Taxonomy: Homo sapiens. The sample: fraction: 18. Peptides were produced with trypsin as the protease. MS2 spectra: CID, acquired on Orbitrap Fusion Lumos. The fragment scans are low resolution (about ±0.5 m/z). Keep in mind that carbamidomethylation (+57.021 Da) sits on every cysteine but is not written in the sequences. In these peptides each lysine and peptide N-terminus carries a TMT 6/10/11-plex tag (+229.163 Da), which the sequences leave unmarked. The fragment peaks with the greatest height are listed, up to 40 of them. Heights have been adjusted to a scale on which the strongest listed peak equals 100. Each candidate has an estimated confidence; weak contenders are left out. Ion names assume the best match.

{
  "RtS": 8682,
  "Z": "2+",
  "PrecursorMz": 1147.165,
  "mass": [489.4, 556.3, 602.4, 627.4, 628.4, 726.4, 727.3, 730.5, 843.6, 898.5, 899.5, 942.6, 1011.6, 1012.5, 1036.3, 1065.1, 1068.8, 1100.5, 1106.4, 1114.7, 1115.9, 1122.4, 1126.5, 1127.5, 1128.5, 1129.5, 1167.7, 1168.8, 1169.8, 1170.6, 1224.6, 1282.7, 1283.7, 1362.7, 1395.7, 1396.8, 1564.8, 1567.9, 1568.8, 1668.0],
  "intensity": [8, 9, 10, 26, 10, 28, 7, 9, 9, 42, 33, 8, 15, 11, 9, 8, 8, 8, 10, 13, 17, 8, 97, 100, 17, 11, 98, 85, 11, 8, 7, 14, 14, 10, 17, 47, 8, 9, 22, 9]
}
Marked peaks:
489.4,y(2)
602.4,y(3)
730.5,y(4)
843.6,y(5)
942.6,y(6)
1167.7,y(8)
1282.7,y(9)
1567.9,y(12)
556.3,b(2)
627.4,b(3)
726.4,b(4)
898.5,b(6)
1011.6,b(7)
1126.5,b(8)
628.4,b(3) iso1
727.3,b(4) iso1
1012.5,b(7) iso1
1168.8,y(8) iso1
Proposed sequence: YYAVGDIDPQVIQLLK
Confidence: 99%
Competing matches: none close
Modifications: only the fixed ones
Backbone bonds with an ion: 11 of 15
Protein: PAX-interacting protein 1 (PAXIP1, Q6ZW49)
Species: Homo sapiens
Order not fixed by the main ion series: Y1-Y2, G5-D6, P9-Q10, L15-K16